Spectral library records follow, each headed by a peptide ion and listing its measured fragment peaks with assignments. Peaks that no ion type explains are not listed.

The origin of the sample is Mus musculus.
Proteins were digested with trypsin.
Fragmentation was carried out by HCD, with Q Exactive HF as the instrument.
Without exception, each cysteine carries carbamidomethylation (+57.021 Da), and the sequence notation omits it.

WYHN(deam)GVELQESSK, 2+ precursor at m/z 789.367
110.0715/65.2 <H immonium>
129.1023/52.6 <y1-H2O+>
130.0861/10.3 <y1-NH3+>
136.0754/11.6 <Y immonium>
147.1129/15.2 <y1+>
234.1440/11.7 <y2+>
253.0932/19.8 <int HN(deam)>
301.1295/11.4 <int YH>
321.1774/19.0 <y3+>
322.1517/18.5 <a2+>
450.2216/15.0 <y4+>
469.2000/10.2 <b3-H2O+>
487.2080/37.7 <b3+>
605.7886/28.0 <y11-H2O++>
614.7933/100.0 <y11++>
691.3611/10.2 <y6+>
696.3252/10.5 <y12++>
780.3555/9.5 <p-H2O++>
780.8527/23.1 <p-NH3++>
820.4015/12.8 <y7+>
976.4960/44.2 <y9+>
1073.5168/15.4 <y10-H2O+>
1074.4993/11.7 <y10-NH3+>
1091.5190/79.7 <y10+>
1228.5782/24.8 <y11+>
Conf.: firm, 98%